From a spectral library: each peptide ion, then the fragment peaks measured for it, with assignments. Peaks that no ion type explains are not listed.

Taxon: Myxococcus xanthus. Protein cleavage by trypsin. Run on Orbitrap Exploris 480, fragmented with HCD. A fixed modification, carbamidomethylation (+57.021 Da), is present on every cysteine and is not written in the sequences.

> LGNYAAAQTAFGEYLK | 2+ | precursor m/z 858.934
    250.118	11 int NY-CO
    260.197	6 y2
    278.114	9 int NY
    285.155	43 b3
    306.144	6 int YAA
    335.135	12 int GNY
    349.150	5 int NYA
    406.173	14 int GNYA
    420.227	23 a4
    423.260	11 y3
    448.218	11 b4
    491.260	12 a5
    502.232	12 b5-NH3
    519.256	13 b5
    552.303	6 y4
    573.266	9 b6-NH3
    590.293	8 b6
    599.811	5 y11 2+
    609.323	24 y5
    643.320	3 b7-H2O
    661.329	6 b7
    756.392	23 y6
    772.365	4 b8-NH3
    789.382	6 b8
    827.430	21 y7
    849.924	9 precursor-H2O 2+
    890.433	6 b9
    928.475	38 y8
    1038.521	5 y9-H2O
    1039.508	19 y9-NH3
    1056.534	36 y9
    1109.558	5 y10-H2O
    1110.551	5 y10-NH3
    1127.572	73 y10
    1180.599	6 y11-H2O
    1181.583	6 y11-NH3
    1198.611	100 y11
    1251.626	3 y12-H2O
    1252.627	6 y12-NH3
    1269.648	67 y12
    1432.719	11 y13
Estimated confidence: secure, 99%

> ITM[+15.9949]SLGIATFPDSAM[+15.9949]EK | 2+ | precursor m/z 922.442
    348.119	31 int AM[+15.9949]E
    431.197	32 b4-H2O
    449.205	24 b4
    544.273	24 b5-H2O
    581.262	16 y5
    601.297	16 b6-H2O
    619.308	22 b6
    729.339	16 y7-CH4SO
    732.388	14 b7
    793.337	85 y7
    886.472	13 b9-H2O
    913.948	13 precursor-NH3 2+
    940.409	43 y8
    1041.465	61 y9
    1048.488	42 y10-CH4SO
    1094.498	12 y10-H2O
    1112.494	94 y10
    1218.599	27 y12-CH4SO
    1225.569	46 y11
    1282.599	100 y12
    1395.670	12 y13
    1482.728	15 y14
Estimated confidence: secure, 99%

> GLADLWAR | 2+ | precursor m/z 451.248
    273.164	2 y4 2+
    329.183	2 a4
    357.178	4 b4
    415.208	5 y3-NH3
    432.236	25 y3
    470.264	1 b5
    528.291	3 y4-NH3
    545.320	36 y4
    643.321	2 y5-NH3
    660.347	44 y5
    713.372	2 y6-H2O
    714.362	2 y6-NH3
    731.383	100 y6
Estimated confidence: secure, 98%